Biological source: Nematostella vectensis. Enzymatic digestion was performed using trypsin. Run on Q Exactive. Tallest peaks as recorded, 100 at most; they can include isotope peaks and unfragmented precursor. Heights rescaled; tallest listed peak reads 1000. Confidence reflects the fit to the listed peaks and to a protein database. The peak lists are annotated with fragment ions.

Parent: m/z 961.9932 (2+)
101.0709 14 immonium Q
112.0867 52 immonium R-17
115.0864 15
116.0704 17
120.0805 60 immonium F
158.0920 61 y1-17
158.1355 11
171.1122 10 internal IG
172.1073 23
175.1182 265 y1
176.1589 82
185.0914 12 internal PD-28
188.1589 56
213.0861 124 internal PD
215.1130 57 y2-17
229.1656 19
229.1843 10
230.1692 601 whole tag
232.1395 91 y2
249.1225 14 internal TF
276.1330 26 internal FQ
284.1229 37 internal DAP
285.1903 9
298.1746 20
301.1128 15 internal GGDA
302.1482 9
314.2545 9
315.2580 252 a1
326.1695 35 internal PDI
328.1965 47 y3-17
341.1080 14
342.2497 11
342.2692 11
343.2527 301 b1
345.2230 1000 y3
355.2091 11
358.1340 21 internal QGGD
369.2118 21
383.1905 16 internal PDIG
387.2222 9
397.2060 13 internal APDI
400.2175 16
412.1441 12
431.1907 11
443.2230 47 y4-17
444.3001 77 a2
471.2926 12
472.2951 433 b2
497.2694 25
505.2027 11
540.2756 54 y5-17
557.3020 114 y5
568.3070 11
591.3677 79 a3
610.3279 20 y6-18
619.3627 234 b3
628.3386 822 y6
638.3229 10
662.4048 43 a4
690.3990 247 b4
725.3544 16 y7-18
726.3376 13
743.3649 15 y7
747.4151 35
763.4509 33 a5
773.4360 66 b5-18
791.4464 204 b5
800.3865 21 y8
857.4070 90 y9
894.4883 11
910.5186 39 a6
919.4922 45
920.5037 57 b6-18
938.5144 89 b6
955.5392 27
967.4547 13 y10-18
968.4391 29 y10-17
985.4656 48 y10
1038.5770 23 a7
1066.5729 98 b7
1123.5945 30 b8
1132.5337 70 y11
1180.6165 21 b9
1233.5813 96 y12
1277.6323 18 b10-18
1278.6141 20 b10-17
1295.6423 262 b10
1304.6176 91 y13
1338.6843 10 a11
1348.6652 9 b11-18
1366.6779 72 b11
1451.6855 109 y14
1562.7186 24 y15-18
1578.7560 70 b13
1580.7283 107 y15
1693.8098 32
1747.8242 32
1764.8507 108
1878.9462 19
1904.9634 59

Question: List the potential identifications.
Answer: (+229.16)-IEFATFQGGDAPDIGR
Certainty: confident, 99%

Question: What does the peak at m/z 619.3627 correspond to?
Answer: The ion at m/z 619.3627 is b3, corresponding to the first 3 residues (IEF), charge 1+.

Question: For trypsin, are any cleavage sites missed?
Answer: None were missed.